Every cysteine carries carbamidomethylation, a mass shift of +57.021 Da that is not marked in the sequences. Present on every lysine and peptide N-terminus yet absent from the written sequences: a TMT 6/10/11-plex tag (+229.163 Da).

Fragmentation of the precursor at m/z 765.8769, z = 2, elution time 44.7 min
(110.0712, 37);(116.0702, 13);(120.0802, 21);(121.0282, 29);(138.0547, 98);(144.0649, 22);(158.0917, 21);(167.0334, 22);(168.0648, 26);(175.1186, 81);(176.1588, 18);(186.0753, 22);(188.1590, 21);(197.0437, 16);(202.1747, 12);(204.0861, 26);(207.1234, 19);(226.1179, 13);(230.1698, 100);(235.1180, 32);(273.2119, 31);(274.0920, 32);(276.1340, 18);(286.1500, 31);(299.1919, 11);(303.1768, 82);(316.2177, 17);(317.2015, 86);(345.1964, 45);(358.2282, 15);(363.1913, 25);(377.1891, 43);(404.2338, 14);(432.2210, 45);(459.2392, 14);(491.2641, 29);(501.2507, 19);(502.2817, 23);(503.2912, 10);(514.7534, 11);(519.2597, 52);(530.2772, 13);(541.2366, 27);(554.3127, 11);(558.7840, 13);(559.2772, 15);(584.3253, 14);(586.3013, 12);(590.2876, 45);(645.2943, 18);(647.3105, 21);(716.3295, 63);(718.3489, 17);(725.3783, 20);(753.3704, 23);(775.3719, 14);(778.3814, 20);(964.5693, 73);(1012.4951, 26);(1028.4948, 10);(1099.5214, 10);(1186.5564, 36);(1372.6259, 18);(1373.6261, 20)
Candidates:
* DSSPHFQAEQR: firm
PTMs: only the fixed ones
Molecular formula: C62[13C]4H100N19[15N]O22
Theoretical neutral mass: 1529.7426 Da
Share of listed intensity explained: 48%
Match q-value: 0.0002
Protein: SUN domain-containing protein 2 (SUN2, Q9UH99)
Order taken from the database: P4-H5, F6-Q7, A8-E9
Matched peaks:
intact tag	230.17
a1	317.20
y2	303.18
y1	175.12
b3	519.26
b1	345.20
b5 2+	377.19
imm(H)	110.07
y10	1186.56
int(PH)	235.12
y2-NH3	286.15
a3	491.26
y8	1012.50
b5	753.37
imm(F)	120.08
y1-NH3	158.09
a5	725.38
y6	778.38
b3-H2O	501.25
int(PH-CO)	207.12
int(FQ)	276.13
a2	404.23
b7 2+	514.75
b7	1028.49

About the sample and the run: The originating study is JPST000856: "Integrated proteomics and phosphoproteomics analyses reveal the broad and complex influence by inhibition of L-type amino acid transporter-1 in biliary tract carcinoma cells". The sample was obtained from Homo sapiens. Sample conditions: strain: KKU-100; material: biliary tract cancer cells; extract: whole proteome. enzyme=trypsin. The peptides were measured on Q Exactive.